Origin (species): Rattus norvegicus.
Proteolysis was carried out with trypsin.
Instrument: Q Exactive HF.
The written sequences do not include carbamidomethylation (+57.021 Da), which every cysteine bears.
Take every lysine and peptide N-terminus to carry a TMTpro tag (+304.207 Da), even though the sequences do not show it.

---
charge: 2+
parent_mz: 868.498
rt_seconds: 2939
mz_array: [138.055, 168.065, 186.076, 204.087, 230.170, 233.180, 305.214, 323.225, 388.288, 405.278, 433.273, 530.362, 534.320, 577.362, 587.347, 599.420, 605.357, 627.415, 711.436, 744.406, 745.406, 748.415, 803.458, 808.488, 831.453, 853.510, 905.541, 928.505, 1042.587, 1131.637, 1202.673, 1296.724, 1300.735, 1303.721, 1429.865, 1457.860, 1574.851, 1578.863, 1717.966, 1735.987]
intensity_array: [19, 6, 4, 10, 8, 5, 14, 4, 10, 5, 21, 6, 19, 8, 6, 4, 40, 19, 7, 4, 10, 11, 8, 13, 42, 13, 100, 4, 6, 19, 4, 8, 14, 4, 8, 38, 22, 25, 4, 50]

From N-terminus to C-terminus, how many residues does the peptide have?
10 residues in total.

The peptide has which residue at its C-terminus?
Y = tyrosine.

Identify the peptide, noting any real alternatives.
QTAPEPPKPY, probability 99%

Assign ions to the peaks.
tag ion (305.214), a1 (405.278), b1 (433.273), int PK (530.362), b2 (534.320), a3 (577.362), b3-18 (587.347), b3 (605.357), int PPK (627.415), y3 (711.436), a5 (803.458), y4 (808.488), b5 (831.453), int PEPPK (853.510), y5 (905.541), b6 (928.505), y7 (1131.637), y8 (1202.673), y9 (1303.721), a8 (1429.865), b8 (1457.860), precursor (1735.987)

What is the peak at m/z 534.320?
The ion b2 accounts for m/z 534.320: the first 2 residues (QT), charge 1+.

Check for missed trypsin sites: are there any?
There are none.

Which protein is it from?
Serine/arginine repetitive matrix 2 (Srrm2, A0A8I6A2Y2), residues 162 to 171; number of other genes with the same peptide: 1.

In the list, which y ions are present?
y3, y4, y5, y7, y8 and y9.